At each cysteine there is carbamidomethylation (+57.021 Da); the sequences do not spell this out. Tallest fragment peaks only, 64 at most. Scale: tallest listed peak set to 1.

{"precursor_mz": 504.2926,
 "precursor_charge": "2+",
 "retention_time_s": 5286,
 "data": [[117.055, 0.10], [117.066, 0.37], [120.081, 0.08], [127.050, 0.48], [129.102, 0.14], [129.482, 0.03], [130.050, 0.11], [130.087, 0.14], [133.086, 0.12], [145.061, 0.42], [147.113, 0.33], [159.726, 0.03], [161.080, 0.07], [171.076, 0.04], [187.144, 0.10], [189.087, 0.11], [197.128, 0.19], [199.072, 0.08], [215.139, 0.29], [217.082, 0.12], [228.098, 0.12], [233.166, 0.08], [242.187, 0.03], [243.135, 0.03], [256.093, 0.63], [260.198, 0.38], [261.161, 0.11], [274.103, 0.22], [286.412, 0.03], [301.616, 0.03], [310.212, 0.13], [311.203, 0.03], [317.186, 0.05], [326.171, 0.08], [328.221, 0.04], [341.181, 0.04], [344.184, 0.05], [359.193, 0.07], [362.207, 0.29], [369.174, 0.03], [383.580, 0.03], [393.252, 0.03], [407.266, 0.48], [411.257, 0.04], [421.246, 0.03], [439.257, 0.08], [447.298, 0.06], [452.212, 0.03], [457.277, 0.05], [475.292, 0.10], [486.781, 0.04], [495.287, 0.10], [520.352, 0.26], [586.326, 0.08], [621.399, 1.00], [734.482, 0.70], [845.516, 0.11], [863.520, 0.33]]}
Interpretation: GSEITLFLK (confident)
Modifications: none
Formula: C47H78N10O14
Mass error: +0.7 ppm
Intensity explained: 86%
Cleavages seen: 7 of 8
Protein: Heat shock protein HSP 90-alpha (BV898_05798, A0A1W0WYF6)
Protein positions: 178-186
Protein's organism: Hypsibius exemplaris
Stretches of unproven order: G1-S2
Marked peaks: 117.07 [a2] | 120.08 [F immonium] | 127.05 [b2-H2O] | 129.10 [y1-H2O] | 130.09 [y1-NH3] | 145.06 [b2] | 147.11 [y1] | 187.14 [internal IT-CO] | 189.09 [internal SE-CO] | 197.13 [internal IT-H2O] | 199.07 [internal SE-H2O] | 215.14 [internal IT] | 217.08 [internal SE] | 233.17 [internal LF-CO] | 242.19 [y2-H2O] | 243.14 [internal EI] | 256.09 [b3-H2O] | 260.20 [y2] | 261.16 [internal LF] | 274.10 [b3] | 310.21 [internal ITL-H2O] | 311.20 [y5++] | 326.17 [internal EIT-H2O] | 328.22 [internal ITL] | 344.18 [internal EIT] | 362.21 [internal TLF] | 369.17 [b4-H2O] | 407.27 [y3] | 475.29 [internal ITLF] | 495.29 [p-H2O++] | 520.35 [y4] | 621.40 [y5] | 734.48 [y6] | 845.52 [y7-H2O] | 863.52 [y7]

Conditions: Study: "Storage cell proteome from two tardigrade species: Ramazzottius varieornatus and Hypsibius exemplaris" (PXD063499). Species listed for the study: Ramazzottius varieornatus and Hypsibius exemplaris. Conditions of this sample: material: storage cells; treatment: starved 48 h. For digestion, trypsin was used. For these measurements the instrument was Orbitrap Exploris 480 and fragmentation was done by HCD.